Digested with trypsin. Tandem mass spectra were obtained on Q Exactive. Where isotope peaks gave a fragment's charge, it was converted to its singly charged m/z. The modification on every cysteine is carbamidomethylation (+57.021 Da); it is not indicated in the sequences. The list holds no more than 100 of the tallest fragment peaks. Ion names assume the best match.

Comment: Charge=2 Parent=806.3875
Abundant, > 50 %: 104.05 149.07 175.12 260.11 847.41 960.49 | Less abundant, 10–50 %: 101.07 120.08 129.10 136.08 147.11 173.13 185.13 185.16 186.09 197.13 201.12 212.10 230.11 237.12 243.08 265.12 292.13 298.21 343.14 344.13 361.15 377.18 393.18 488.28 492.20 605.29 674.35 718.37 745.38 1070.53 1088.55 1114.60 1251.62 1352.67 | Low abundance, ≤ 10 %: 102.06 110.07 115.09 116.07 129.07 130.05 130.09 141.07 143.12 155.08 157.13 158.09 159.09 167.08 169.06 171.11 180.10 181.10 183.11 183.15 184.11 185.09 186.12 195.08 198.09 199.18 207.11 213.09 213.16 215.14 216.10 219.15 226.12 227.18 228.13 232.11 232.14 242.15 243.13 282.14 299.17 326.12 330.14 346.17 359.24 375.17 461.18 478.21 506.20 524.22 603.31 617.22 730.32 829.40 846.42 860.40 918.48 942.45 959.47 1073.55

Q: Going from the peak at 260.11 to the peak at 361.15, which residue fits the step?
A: Subtraction gives 101.04, which matches the residue mass of threonine (T) (101.05).

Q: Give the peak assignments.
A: 175.12 -> y1; 377.18 -> y3; 492.20 -> y4; 605.29 -> y5; 718.37 -> y6; 847.41 -> y7; 960.49 -> y8; 1088.55 -> y9; 1251.62 -> y10; 1352.67 -> y11; 260.11 -> b2; 361.15 -> b3; 524.22 -> b4; 158.09 -> y1-NH3; 829.40 -> y7-H2O; 243.08 -> b2-NH3; 343.14 -> b3-H2O; 344.13 -> b3-NH3; 506.20 -> b4-H2O; 232.11 -> a2; 199.18 -> internal LL-CO; 212.10 -> internal QT-H2O; 215.14 -> internal IE-CO; 227.18 -> internal LL; 230.11 -> internal QT; 237.12 -> internal TY-CO; 242.15 -> internal QI; 243.13 -> internal IE; 265.12 -> internal TY; 292.13 -> internal YQ; 375.17 -> internal QTY-H2O; 393.18 -> internal QTY; 101.07 -> imm(Q); 102.06 -> imm(E); 104.05 -> imm(M); 136.08 -> imm(Y)

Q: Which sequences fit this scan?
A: MQTYQIELLDSDR (99%)

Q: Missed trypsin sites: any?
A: None were missed.

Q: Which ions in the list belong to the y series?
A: y1, y3, y4, y5, y6, y7, y8, y9, y10 and y11.